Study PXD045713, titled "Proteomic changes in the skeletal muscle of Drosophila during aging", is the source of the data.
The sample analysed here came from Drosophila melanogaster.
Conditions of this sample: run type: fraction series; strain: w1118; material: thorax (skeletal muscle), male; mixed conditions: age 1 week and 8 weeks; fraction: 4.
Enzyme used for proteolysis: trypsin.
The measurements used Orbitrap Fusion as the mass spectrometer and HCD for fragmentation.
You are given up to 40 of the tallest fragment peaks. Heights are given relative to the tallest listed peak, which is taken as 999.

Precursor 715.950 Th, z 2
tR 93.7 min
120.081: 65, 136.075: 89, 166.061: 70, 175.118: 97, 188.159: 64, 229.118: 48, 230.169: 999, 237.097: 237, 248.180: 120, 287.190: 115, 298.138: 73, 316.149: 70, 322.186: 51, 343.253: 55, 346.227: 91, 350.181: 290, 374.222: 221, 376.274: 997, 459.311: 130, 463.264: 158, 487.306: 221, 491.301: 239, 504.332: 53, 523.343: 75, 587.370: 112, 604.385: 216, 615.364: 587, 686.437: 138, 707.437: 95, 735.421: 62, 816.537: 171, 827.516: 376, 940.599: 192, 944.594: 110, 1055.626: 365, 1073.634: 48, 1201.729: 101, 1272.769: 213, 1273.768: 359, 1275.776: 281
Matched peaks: internal-LD (229.118); intact tag (230.169); b1 (287.190); a2 (346.227); b2 (374.222); y1 (376.274); a3 (459.311); b3 (487.306); y2 (491.301); a4 (587.370); y3 (604.385); b4 (615.364); precursor-NH3^2+ (707.437); y5 (816.537); b6 (827.516); b7 (940.599); y6 (944.594); b8 (1055.626)
Shortlist:
1. (tmt)-GSLQVLLDK(tmt) [confident, 99%]
PTMs: a TMT 6/10/11-plex tag on the N-terminus and a TMT 6/10/11-plex tag on K9 | Molecular formula: C59[13C]8H117N13[15N]2O18 | Cleavages seen: 7 of 8 | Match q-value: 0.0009 | Measured neutral mass: 1429.885 Da | Residues the ladder does not order: V5-L6